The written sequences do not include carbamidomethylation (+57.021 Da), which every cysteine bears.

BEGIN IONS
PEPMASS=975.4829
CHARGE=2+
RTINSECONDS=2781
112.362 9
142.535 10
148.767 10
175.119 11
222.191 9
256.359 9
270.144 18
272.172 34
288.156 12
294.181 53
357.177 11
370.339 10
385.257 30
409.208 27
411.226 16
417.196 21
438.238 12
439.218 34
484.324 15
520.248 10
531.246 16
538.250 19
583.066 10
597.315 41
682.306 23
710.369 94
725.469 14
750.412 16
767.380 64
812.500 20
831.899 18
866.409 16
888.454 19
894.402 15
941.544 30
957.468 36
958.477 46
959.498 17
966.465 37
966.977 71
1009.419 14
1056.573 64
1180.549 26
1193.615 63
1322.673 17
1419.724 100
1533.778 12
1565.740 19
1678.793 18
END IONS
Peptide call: SSLENPEHDESGALVLPR, high, 99%
Mass error: +1.1 ppm; Intensity explained: 67%; Taxon: Homo sapiens
Peak identities: 175.119 -> y1, 270.144 -> b3-18, 272.172 -> y2, 288.156 -> b3, 357.177 -> internal LEN, 385.257 -> y3, 417.196 -> b4, 484.324 -> y4, 531.246 -> b5, 597.315 -> y11^2+, 710.369 -> y13^2+, 725.469 -> y7, 767.380 -> y14^2+, 812.500 -> y8, 831.899 -> y15^2+, 888.454 -> y16^2+, 894.402 -> b8, 941.544 -> y9, 966.465 -> precursor-18^2+, 966.977 -> precursor-17^2+, 1009.419 -> b9, 1056.573 -> y10, 1193.615 -> y11, 1322.673 -> y12, 1419.724 -> y13, 1533.778 -> y14, 1678.793 -> b16

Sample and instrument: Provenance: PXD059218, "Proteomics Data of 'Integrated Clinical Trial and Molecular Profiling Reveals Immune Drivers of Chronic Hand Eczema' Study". The sample under study is from Homo sapiens. Conditions of this sample: material: skin. enzyme=trypsin. Mass spectrometer: Orbitrap Exploris 480. Fragmentation method: HCD.